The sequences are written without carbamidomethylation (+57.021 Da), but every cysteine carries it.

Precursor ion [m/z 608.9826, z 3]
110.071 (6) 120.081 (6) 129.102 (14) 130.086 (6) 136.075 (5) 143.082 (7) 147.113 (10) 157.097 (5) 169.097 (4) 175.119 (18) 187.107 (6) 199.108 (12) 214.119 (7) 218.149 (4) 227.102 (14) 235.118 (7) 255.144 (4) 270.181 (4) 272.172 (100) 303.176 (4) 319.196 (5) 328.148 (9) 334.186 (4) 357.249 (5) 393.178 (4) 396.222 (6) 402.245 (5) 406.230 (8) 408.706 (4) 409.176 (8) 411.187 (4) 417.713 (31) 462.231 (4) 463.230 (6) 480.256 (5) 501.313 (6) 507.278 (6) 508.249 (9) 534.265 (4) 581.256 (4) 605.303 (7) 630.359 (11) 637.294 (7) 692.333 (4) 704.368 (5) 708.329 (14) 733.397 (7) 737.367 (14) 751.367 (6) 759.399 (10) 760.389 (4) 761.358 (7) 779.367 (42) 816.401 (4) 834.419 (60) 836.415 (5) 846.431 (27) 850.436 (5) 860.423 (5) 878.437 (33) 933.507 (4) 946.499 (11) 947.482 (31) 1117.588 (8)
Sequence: SSPHVEAAVIPETTSTAK (very strong)
Molecular formula: C78H129N21O29; Calculated mass: 1823.9265 Da; Precursor error: -0.3 ppm; Explained intensity: 54%; Bonds covered: 13 of 17; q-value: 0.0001; Protein: 3-isopropylmalate dehydratase (leu-2, Q7RZ87); Precursor neutral mass: 1823.926 Da
Assignments:
y1	147.113
y2	218.149
y3	319.196
y4	406.230
y5	507.278
y7	737.367
y8	834.419
y8++	417.713
b4	409.176
b5	508.249
b6	637.294
b7	708.329
b8	779.367
b9	878.437
y1-H2O	129.102
y1-NH3	130.086
y8-H2O	816.401
y8-H2O++	408.706
b8-H2O	761.358
b9-H2O	860.423
a5	480.256
a8	751.367
a9	850.436
AA internal	143.082
PE-CO internal	199.108
PE internal	227.102
PH internal	235.118
PET internal	328.148
PHV internal	334.186
PHVE internal	463.230
PHVEA internal	534.265
PHVEAA internal	605.303
Imm-H	110.071

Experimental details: Biological source: Neurospora crassa. The sample: strain: FGSC 2489; genotype: wild type; medium: Vogel's salts, pre-grown on 2% sucrose; treatment: glucomannodextrins; dose: 2 mM; time: 2 minute. Digested with trypsin. Analysis was carried out on Q Exactive.